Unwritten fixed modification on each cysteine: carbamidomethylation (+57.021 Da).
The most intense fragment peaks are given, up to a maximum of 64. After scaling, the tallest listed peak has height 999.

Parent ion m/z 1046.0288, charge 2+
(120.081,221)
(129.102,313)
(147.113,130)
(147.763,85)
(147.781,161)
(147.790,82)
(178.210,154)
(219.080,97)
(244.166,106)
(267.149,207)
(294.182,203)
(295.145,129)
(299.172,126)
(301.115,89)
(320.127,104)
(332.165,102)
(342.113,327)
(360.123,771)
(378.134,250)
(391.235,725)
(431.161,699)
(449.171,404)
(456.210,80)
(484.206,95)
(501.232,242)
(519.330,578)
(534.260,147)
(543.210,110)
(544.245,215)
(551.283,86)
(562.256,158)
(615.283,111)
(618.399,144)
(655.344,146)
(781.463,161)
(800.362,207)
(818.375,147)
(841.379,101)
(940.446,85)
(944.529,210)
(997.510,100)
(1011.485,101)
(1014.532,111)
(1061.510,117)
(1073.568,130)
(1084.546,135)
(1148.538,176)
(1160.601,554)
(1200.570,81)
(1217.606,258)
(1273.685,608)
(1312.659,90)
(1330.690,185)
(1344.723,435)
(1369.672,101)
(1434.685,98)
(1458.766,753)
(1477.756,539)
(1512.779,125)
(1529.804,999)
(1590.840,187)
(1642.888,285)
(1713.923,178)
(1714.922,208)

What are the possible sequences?
ETM(ox)ALANALSEYYVKPFK
Reliability: very high, 99%
Next best: nothing close

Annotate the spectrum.
Imm-F (120.08), y1-H2O (129.10), y1 (147.11), int(M(ox)A) (219.08), y2 (294.18), int(LAN) (299.17), int(TM(ox)A) (320.13), int(M(ox)AL) (332.17), b3-H2O (360.12), b3 (378.13), y3 (391.24), b4-H2O (431.16), b4 (449.17), y4 (519.33), a5 (534.26), int(SEYY) (543.21), b5-H2O (544.25), b5 (562.26), b6-H2O (615.28), y5 (618.40), y6 (781.46), b8-H2O (800.36), b8 (818.38), y7 (944.53), y8 (1073.57), y9 (1160.60), y10 (1273.69), y11 (1344.72), y12 (1458.77), y13-NH3 (1512.78), y13 (1529.80), y14 (1642.89), y15 (1713.92), y15 M+1 (1714.92)

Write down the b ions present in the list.
b3, b4, b5 and b8.

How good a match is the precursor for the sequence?
The theoretical m/z is 1046.0270, which gives an error of +1.7 ppm.